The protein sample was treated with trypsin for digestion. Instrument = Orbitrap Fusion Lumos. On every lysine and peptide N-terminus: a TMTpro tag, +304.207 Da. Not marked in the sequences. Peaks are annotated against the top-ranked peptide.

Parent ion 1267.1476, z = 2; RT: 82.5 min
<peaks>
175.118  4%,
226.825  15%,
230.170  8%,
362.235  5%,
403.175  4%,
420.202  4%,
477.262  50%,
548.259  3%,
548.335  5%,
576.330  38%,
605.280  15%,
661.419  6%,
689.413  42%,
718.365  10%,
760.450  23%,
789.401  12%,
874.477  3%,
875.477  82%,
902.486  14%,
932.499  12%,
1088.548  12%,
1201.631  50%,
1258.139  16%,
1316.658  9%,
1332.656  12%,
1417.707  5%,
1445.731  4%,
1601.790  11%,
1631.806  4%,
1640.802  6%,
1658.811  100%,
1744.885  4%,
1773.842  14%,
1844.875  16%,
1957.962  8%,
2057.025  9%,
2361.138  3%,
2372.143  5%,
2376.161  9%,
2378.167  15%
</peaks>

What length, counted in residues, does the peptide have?
The peptide has 22 residues.

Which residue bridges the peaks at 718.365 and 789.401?
The interval measures 71.036 and matches alanine (A), residue mass 71.037.

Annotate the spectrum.
- y1 +R, 175.118
- y3 +NM, 420.202
- y4 +Q, 548.259
- y5 +G, 605.280
- y6 +L, 718.365
- y7 +A, 789.401
- y8 +L, 902.486
- y10 +GE, 1088.548
- y11 +L, 1201.631
- y12 +D, 1316.658
- y13 +T, 1417.707
- y15 +PS, 1601.790
- y16 +G, 1658.811
- y17 +D, 1773.842
- y18 +A, 1844.875
- y19 +L, 1957.962
- y20 +V, 2057.025
- b1 +G, 362.235
- b2 +D, 477.262
- b3 +V, 576.330
- b4 +L, 689.413
- b5 +A, 760.450
- b6 +D, 875.477
- b7 +G, 932.499
- b11, 1332.656
- b12 +L, 1445.731
- b14 +GE, 1631.806
- b15 +L, 1744.885
- y3-NH3, 403.175
- y16-H2O, 1640.802
- a3, 548.335
- a4, 661.419
- p-H2O++, 1258.139

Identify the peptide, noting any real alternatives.
GDVLADGPSTDLGELALGQNMR [high]

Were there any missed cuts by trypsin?
No missed sites.